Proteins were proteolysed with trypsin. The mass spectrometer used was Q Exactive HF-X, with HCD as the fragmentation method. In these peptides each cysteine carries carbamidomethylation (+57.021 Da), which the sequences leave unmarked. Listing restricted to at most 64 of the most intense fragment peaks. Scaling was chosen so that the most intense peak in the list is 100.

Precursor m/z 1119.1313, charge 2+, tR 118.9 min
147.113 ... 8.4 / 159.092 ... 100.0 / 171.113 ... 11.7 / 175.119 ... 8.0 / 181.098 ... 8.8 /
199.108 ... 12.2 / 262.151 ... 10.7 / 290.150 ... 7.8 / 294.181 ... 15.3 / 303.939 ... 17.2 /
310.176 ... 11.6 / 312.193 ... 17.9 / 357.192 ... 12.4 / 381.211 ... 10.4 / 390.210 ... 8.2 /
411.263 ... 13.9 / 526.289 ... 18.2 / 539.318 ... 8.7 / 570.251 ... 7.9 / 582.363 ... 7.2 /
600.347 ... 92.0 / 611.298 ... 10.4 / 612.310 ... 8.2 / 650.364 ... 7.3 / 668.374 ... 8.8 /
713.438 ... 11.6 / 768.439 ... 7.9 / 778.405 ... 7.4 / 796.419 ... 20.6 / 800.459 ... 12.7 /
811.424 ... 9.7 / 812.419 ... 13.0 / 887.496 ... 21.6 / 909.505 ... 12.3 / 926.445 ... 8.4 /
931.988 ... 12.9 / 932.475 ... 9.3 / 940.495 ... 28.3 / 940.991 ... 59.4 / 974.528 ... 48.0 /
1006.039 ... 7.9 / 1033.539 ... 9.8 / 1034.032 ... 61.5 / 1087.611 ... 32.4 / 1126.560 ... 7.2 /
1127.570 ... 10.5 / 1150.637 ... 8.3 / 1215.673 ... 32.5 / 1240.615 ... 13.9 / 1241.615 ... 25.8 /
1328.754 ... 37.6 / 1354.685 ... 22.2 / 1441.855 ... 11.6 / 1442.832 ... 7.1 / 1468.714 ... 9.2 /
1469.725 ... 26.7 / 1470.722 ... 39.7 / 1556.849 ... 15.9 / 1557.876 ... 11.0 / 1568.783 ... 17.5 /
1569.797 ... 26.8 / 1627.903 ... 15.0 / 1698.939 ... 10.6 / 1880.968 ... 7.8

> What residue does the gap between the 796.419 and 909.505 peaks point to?
Observed 113.086, residue mass 113.084, matched to leucine or isoleucine (L/I).

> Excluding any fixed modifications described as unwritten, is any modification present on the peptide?
None.

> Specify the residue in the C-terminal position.
Arginine, written R.

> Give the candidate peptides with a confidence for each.
LLGPSAAADILQLSSSLPLQSR
Assignment confidence: 99%
Alternatives: none in contention

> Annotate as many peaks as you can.
y1: 175.119
y2: 262.151
y3: 390.210
y5: 600.347
y6: 713.438
y7: 800.459
y8: 887.496
y9: 974.528
y10: 1087.611
y11: 1215.673
y12: 1328.754
y15: 1627.903
y16: 1698.939
y20 2+: 1006.039
b6: 539.318
b9: 796.419
b10: 909.505
b12: 1150.637
b9-H2O: 778.405
int SLPL: 411.263